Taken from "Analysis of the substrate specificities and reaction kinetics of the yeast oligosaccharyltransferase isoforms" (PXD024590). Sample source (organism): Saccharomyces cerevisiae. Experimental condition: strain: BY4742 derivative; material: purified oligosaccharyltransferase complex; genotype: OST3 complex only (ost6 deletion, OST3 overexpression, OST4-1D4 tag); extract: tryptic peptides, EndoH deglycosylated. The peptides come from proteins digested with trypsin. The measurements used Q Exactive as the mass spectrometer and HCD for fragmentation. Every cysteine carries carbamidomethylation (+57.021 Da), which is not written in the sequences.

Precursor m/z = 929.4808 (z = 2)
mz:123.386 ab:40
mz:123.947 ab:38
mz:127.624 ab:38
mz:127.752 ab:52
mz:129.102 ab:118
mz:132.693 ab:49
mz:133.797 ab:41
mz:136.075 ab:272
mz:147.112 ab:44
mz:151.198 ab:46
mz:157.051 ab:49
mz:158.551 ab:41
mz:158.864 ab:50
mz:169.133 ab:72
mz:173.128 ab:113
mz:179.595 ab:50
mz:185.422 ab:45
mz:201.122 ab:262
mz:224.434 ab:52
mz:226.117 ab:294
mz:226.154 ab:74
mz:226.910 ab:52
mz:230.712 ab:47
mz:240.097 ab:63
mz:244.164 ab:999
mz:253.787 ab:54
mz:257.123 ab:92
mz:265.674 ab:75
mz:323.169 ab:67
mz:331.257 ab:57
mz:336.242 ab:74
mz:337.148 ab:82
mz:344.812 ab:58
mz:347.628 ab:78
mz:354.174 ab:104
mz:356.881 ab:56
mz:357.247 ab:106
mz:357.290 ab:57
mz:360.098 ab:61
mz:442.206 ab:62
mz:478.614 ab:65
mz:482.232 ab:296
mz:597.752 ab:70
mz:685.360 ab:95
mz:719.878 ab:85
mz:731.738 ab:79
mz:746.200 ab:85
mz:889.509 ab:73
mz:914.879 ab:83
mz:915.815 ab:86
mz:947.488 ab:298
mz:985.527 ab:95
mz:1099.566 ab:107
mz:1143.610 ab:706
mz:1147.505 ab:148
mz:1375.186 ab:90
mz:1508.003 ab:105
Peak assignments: y_1-H2O 129.102; y_1 147.112; a_2 173.128; b_2 201.122; y_2-H2O 226.154; y_2 244.164; y_3 357.247; y_10 985.527; y_11 1099.566
Best candidate: SLVDESKNSNGGAELLPK
Est. probability: 90%
Modifications: none; Molecular formula: C78H132N22O30; Monoisotopic mass: 1856.9480 Da; Precursor mass error: -0.5 ppm; Share of listed intensity explained: 29%; From protein: Phosphatidylethanolamine N-methyltransferase (CHO2, P05374); Position in protein: 611-628